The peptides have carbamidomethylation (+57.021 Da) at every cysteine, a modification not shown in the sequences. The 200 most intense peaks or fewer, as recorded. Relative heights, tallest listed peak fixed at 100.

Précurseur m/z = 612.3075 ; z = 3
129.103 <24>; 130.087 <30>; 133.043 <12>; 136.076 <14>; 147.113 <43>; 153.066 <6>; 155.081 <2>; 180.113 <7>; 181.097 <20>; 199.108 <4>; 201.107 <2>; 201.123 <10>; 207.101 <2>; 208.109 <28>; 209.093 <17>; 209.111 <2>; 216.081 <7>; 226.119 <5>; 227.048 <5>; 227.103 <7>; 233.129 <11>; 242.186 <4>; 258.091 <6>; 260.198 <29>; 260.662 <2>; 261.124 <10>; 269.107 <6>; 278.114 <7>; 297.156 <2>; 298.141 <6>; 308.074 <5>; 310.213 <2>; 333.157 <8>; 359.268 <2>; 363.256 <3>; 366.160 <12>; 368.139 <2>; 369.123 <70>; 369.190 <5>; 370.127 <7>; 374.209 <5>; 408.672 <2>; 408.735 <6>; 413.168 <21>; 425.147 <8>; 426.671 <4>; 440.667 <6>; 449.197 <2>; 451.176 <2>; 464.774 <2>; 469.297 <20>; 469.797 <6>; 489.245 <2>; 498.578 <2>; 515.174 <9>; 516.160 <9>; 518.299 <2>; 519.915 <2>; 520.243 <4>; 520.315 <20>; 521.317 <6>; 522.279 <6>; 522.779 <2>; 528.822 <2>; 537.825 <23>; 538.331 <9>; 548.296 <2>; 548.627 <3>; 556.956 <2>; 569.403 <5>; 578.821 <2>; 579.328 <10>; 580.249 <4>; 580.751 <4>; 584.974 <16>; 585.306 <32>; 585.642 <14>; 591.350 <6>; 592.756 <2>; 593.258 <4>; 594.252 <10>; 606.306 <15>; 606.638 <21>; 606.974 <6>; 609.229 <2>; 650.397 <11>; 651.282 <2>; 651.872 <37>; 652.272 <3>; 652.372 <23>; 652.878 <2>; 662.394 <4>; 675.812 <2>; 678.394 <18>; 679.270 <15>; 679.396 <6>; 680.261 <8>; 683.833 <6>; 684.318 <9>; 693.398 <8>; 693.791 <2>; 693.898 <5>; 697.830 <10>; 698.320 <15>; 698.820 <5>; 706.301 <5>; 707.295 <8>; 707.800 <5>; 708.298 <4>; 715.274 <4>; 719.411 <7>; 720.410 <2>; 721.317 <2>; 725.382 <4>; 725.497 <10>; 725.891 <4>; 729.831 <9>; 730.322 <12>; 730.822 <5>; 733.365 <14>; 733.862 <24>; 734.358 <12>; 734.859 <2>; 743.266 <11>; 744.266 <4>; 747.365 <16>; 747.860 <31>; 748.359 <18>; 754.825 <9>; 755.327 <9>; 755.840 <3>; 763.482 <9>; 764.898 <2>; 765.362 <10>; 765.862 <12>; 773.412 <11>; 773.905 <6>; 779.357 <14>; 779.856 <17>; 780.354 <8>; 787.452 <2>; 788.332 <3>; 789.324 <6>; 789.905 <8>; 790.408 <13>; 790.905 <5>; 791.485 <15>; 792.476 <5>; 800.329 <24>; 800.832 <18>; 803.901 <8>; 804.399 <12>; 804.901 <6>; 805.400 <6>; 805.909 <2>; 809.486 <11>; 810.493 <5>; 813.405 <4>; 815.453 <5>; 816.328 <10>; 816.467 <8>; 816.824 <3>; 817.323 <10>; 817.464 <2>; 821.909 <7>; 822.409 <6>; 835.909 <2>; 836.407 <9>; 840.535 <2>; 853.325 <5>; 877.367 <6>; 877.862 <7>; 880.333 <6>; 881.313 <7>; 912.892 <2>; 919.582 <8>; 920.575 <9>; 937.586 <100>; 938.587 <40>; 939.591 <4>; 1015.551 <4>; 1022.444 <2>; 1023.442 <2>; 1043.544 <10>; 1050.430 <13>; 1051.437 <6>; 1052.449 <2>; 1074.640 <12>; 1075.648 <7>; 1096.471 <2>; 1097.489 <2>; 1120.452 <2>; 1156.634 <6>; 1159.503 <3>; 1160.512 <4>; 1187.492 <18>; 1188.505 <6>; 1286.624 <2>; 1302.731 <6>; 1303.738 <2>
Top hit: QPCM[+15.9949]PMHPDRPLVIK (0.99)
Theoretical neutral mass: 1833.9052 Da | Mass error: -2.5 ppm | Matched intensity: 45% | Bonds covered: 10 of 14 | Source protein: Signal transducer and activator of transcription 3 (STAT3, P40763) | Organism: Homo sapiens | Measured neutral mass: 1833.901 Da
Ions assigned: 129.103 y1-18 | 130.087 y1-17 | 133.043 Imm-C(cam) | 147.113 y1 | 208.109 b2-18 | 209.093 b2-17 | 209.111 b2-18 iso1 | 226.119 b2 | 242.186 y2-18 | 258.091 int. PC | 260.198 y2 | 269.107 int. MH | 308.074 int. CM[+15.9949] | 310.213 int. PLV | 359.268 y3 | 363.256 y6^2 | 366.160 int. PMH | 368.139 b3-18 | 369.123 b3-17 | 369.190 int. PDR | 370.127 b3-17 iso1 | 440.667 b7-18^2 | 469.297 y8^2 | 469.797 y8^2 iso1 | 515.174 b4-18 | 516.160 b4-17 | 528.822 y9-18^2 | 537.825 y9^2 | 538.331 y9^2 iso1 | 569.403 y5 | 579.328 int. PDRPL | 606.306 prec-18^3 | 606.638 prec-17^3 | 606.974 prec-17^3 iso1 | 651.872 y11^2 | 652.372 y11^2 iso1 | 652.878 y11^2 iso2 | 678.394 int. PDRPLV | 679.396 int. PDRPLV iso1 | 729.831 b12-18^2 | 730.322 b12-17^2 | 730.822 b12-17^2 iso1 | 743.266 b6-18 | 744.266 b6-18 iso1 | 779.357 b13-18^2 | 779.856 b13-17^2 | 780.354 b13-17^2 iso1 | 835.909 b14-18^2 | 840.535 y7 | 880.333 b7-18 | 881.313 b7-17 | 919.582 y8-18 | 937.586 y8 | 938.587 y8 iso1 | 939.591 y8 iso2 | 1074.640 y9 | 1075.648 y9 iso1 | 1302.731 y11 | 1303.738 y11 iso1

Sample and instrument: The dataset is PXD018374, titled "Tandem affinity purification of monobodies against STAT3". The origin of the sample is Homo sapiens. Instrument used: Q Exactive.